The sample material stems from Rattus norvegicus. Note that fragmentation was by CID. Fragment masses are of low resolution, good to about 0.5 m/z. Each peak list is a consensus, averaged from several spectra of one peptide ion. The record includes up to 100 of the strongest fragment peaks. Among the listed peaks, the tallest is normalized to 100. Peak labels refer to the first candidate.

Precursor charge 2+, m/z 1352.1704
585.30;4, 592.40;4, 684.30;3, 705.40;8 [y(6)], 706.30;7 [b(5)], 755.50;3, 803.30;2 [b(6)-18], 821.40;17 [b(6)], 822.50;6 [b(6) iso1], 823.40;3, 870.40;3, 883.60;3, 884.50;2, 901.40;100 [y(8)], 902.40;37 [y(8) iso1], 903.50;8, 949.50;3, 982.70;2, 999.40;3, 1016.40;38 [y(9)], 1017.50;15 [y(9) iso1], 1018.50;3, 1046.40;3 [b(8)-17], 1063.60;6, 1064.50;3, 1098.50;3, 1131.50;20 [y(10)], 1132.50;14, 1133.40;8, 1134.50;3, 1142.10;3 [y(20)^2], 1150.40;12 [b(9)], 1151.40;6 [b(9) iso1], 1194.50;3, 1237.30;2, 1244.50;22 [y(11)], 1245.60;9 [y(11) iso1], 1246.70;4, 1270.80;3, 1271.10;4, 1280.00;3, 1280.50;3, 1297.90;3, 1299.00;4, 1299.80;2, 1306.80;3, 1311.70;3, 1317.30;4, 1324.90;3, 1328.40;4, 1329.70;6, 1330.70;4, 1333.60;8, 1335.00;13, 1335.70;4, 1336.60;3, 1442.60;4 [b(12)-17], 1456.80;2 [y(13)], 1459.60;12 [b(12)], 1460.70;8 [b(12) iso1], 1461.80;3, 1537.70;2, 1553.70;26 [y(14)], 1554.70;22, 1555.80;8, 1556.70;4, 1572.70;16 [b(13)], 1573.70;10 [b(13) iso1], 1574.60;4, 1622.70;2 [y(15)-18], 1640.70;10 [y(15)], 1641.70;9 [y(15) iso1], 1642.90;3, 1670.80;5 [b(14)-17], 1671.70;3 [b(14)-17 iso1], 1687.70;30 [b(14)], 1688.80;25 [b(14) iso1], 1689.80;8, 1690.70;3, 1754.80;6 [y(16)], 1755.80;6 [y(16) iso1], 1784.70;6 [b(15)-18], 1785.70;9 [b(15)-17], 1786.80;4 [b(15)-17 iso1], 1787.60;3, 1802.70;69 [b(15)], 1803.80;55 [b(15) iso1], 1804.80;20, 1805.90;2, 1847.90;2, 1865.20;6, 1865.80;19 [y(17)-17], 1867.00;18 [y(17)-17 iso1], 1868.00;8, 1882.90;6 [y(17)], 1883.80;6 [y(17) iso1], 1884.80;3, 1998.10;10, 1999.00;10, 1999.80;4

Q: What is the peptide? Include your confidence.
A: YKEWVDQNSPVLLDDPVLC(+57.02)DVAK
Confidence in the match: confident, 99%
Close rivals: none in contention

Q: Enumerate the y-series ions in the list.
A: y6, y8, y9, y10, y11, y13, y14, y15, y16, y17 and y20.